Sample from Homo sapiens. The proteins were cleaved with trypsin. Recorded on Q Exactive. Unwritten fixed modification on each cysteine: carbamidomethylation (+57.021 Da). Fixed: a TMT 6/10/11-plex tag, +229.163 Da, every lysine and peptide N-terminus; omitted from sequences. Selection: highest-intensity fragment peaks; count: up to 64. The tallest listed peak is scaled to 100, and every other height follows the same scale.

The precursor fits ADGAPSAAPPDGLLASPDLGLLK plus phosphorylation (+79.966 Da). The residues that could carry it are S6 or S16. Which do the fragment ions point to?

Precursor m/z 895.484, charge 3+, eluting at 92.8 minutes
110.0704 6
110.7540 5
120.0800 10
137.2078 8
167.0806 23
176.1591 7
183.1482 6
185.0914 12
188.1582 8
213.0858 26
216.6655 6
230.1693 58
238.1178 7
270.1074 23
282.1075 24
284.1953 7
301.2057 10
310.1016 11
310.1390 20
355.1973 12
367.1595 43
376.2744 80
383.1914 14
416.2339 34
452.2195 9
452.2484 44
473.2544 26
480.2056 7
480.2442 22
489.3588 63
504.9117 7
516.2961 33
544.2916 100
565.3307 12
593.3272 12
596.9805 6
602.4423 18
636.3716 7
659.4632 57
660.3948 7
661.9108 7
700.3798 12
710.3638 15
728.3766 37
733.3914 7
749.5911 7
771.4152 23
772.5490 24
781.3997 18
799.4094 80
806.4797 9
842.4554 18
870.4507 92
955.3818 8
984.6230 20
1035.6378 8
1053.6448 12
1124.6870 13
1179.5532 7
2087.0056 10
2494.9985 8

The location is S16: ADGAPSAAPPDGLLAS(ph)PDLGLLK. Judged by b6 at 728.3766, b7 at 799.4094 and b8 at 870.4507, the fit is to S16 and not to S6.

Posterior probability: 0.99
Explained peaks: 167.0806 [internal-PS-H2O] | 185.0914 [internal-PS] | 213.0858 [internal-PD] | 230.1693 [cleaved tag] | 270.1074 [internal-PDG] | 284.1953 [internal-GLL] | 301.2057 [b1] | 310.1390 [internal-PPD] | 367.1595 [internal-PPDG] | 376.2744 [y1] | 383.1914 [internal-PDGL] | 416.2339 [b2] | 473.2544 [b3] | 480.2442 [internal-PPDGL] | 489.3588 [y2] | 516.2961 [a4] | 544.2916 [b4] | 593.3272 [internal-PPDGLL] | 602.4423 [y3] | 659.4632 [y4] | 700.3798 [a6] | 710.3638 [b6-H2O] | 728.3766 [b6] | 771.4152 [a7] | 772.5490 [y5] | 781.3997 [b7-H2O] | 799.4094 [b7] | 842.4554 [a8] | 870.4507 [b8] | 984.6230 [y7] | 1053.6448 [y8-H3PO4] | 1124.6870 [y9-H3PO4]